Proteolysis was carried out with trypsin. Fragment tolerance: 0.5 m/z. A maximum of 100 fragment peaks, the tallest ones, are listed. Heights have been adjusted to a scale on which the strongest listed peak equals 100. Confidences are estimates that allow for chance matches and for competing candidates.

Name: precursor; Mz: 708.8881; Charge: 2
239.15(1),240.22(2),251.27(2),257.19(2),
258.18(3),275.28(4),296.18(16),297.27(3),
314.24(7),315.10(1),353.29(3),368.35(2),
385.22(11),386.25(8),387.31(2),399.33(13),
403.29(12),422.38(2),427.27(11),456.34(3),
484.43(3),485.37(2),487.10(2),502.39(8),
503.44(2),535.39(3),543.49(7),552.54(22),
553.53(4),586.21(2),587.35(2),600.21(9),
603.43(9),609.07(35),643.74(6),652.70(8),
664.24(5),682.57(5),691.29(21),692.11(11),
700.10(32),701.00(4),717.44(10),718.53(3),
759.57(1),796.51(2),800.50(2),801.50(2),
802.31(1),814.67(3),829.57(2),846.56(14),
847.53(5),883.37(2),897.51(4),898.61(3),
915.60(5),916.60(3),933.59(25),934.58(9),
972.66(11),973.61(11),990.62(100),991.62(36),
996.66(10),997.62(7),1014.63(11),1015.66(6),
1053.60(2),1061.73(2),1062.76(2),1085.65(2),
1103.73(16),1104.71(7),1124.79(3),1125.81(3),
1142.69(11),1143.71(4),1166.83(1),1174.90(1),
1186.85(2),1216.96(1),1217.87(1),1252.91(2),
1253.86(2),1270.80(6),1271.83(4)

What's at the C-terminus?
Lysine, symbol K.

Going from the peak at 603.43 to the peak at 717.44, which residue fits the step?
The peaks are 114.01 apart, matching asparagine (N) with residue mass 114.04.

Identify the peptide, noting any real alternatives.
1. ISLIGSENTVQQK (very strong)

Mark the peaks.
257.19 y2-H2O
258.18 y2-NH3
275.28 y2
296.18 b3-H2O
314.24 b3
385.22 y3-H2O
399.33 a4
403.29 y3
427.27 b4
456.34 a5
484.43 b5
502.39 y4
503.44 y4 M+1
552.54 y10^2+
603.43 y5
609.07 y11^2+
682.57 b7-H2O
700.10 p-H2O^2+
717.44 y6
718.53 y6 M+1
796.51 b8-H2O
846.56 y7
847.53 y7 M+1
897.51 b9-H2O
933.59 y8
934.58 y8 M+1
973.61 y9-NH3
990.62 y9
991.62 y9 M+1
996.66 b10-H2O
1014.63 b10
1015.66 b10 M+1
1085.65 y10-H2O
1103.73 y10
1104.71 y10 M+1
1124.79 b11-H2O
1142.69 b11
1143.71 b11 M+1
1253.86 b12-NH3
1270.80 b12
1271.83 b12 M+1

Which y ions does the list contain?
y2, y3, y4, y5, y6, y7, y8, y9, y10 and y11.

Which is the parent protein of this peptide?
Bacterial luciferase family protein (NWMN_1525, A0A0H3K8V4), residues 279 to 291.